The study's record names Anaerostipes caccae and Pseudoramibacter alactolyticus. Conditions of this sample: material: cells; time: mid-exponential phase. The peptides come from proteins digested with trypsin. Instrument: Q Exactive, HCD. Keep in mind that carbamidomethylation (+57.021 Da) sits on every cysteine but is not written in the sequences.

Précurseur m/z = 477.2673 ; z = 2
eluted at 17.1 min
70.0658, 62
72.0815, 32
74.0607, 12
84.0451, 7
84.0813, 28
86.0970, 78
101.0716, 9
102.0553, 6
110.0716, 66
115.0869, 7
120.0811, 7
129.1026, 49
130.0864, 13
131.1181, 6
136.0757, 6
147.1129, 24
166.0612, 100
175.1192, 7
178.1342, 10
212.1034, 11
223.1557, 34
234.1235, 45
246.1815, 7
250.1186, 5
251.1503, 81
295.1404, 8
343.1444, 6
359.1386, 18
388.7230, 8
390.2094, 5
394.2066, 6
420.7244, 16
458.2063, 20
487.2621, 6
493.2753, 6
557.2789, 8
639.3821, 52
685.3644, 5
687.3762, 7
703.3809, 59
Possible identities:
- IHPNM[Oxidation]VVK (99%)
Calculated mass: 952.5164 Da; Precursor error: +3.8 ppm; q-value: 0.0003; Measured neutral mass: 952.520 Da; Stretches of unproven order: P3-V6
Fragment annotation: 251.1503 b2, 86.0970 imm. L/I, 110.0716 imm. H, 70.0658 imm. P, 703.3809 y6, 639.3821 y6-64, 129.1026 y1-18, 223.1557 a2, 72.0815 imm. V, 84.0813 imm. K-17, 147.1129 y1, 458.2063 int PNM[Oxidation]V, 359.1386 int PNM[Oxidation], 420.7244 y7^2+, 130.0864 y1-17, 212.1034 int PN, 557.2789 int PNM[Oxidation]VV, 388.7230 y7-64^2+, 246.1815 y2